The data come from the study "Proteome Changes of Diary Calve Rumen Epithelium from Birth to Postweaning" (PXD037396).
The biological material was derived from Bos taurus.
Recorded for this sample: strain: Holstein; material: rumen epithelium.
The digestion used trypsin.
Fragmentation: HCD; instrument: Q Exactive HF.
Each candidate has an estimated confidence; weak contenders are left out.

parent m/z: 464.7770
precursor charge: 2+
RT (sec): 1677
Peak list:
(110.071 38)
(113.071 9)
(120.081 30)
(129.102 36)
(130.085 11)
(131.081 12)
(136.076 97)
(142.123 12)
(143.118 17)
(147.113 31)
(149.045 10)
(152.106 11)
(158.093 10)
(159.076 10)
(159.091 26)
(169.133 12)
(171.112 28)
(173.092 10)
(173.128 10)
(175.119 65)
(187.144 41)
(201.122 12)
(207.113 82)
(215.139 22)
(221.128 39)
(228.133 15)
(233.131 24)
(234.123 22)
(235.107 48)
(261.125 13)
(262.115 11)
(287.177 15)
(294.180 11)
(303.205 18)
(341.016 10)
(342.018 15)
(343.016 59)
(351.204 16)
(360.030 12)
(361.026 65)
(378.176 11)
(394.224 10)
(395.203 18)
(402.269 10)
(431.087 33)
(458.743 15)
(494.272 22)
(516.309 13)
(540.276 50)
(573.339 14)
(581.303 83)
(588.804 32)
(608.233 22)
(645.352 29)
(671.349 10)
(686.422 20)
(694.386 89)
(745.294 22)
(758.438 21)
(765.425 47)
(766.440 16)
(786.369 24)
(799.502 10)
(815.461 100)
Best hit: IGLENVGVK
Match confidence: near certain
Formula: C41H73N11O13 | Calculated mass: 927.5389 Da | Precursor error: +0.6 ppm | Explained intensity: 21% | Protein match: Thioredoxin reductase 1, cytoplasmic (TXNRD1, O62768) | Protein positions: 300-308 | Organism: Bos taurus
Fragment annotation:
| m/z | ion |
|---|---|
| 147.113 | y(1) |
| 303.205 | y(3) |
| 402.269 | y(4) |
| 516.309 | y(5) |
| 645.352 | y(6) |
| 758.438 | y(7) |
| 815.461 | y(8) |
| 171.112 | b(2) |
| 129.102 | y(1)-H2O |
| 130.085 | y(1)-NH3 |
| 765.425 | b(8)-NH3 |
| 143.118 | a(2) |
Probably mixed in: YALSVGYR, 2+, precursor 464.75. Ions: y(1) 175.119, b(2) 235.107, y(3) 395.203, y(4) 494.272, y(5) 581.303, y(6) 694.386